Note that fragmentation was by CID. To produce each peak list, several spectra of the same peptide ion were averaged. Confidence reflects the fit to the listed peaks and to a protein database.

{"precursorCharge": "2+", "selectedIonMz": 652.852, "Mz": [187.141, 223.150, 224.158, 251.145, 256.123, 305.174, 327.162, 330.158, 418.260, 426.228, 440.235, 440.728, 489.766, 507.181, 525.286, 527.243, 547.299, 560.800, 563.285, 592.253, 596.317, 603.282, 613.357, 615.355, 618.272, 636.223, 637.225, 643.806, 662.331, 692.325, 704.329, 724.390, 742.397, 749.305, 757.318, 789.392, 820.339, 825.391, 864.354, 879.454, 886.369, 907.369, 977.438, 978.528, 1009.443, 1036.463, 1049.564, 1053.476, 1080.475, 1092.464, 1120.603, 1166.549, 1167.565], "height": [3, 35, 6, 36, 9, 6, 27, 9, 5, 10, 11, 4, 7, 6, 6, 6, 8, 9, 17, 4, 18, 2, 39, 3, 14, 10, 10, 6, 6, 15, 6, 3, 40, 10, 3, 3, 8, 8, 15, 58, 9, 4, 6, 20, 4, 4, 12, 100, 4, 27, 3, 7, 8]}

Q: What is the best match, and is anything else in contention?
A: [Acetyl]-AAAAVHEPEVIR
ID confidence: confident
Alternatives: n/a

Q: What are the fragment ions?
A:
* 879.454 = y7
* 742.397 = y6
* 613.357 = y5
* 327.162 = b4
* 978.528 = y8
* 596.317 = y11^2
* 563.285 = b6
* 692.325 = b7
* 1049.564 = y9
* 440.235 = y7^2
* 426.228 = b5
* 560.800 = y10^2
* 256.123 = b3
* 489.766 = y8^2
* 525.286 = y9^2
* 1120.603 = y10
* 724.390 = y6-H2O

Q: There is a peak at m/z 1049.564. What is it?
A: The identity of the m/z 1049.564 peak is y9: the last 9 residues (AVHEPEVIR), charge 1+.

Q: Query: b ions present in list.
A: b3, b4, b5, b6 and b7.

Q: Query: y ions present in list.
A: y5, y6, y7, y8, y9, y10 and y11.